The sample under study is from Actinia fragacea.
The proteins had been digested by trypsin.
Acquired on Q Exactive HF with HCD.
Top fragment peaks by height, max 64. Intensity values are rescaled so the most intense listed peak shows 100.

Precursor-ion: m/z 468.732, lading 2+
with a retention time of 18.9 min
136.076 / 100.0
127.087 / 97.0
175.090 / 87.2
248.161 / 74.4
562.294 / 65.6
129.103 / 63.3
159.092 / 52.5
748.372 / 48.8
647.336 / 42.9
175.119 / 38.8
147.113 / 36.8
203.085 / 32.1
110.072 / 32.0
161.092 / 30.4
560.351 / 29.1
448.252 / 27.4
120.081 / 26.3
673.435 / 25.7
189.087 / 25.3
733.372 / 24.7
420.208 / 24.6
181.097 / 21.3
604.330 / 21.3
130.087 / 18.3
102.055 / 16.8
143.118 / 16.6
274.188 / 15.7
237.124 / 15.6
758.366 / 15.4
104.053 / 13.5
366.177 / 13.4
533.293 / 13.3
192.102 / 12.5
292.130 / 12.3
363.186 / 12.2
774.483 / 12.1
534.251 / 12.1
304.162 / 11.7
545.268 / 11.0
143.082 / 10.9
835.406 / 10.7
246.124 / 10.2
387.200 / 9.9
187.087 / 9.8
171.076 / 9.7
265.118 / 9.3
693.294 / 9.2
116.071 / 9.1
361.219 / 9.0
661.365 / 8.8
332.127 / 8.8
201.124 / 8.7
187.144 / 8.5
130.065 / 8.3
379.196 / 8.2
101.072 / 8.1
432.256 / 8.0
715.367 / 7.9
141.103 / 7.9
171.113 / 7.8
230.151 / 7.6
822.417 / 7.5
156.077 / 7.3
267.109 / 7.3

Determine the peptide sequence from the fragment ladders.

The 2+ precursor ion, m/z 468.732, has neutral mass 935.449 Da.

We read the y series from the C-terminus, starting from water plus a proton (19.018):
y1 175.119: +156.101 = R
y3 361.219: +186.100 = possibly S + V
y4 448.252: +87.033 = S
y5 562.294: +114.042 = N
y6 748.372: +186.078 = W
y7 835.406: +87.034 = S
Taking the last y ion from MH+ leaves 101.05 = T

Partial sequence: TSWNS{186.100}R.

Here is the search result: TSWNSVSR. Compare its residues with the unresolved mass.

186.100 = VS (calculated 186.100)
Calculated mass 935.446 Da; observed 935.449 Da.

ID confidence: very high, 99%
Ion assignments:
* 159.092 = immonium W
* 161.092 = a(2)
* 171.076 = b(2)-H2O
* 175.119 = y(1)
* 189.087 = b(2)
* 361.219 = y(3)
* 366.177 = y(6)-NH3++
* 448.252 = y(4)
* 545.268 = y(5)-NH3
* 562.294 = y(5)
* 748.372 = y(6)
* 835.406 = y(7)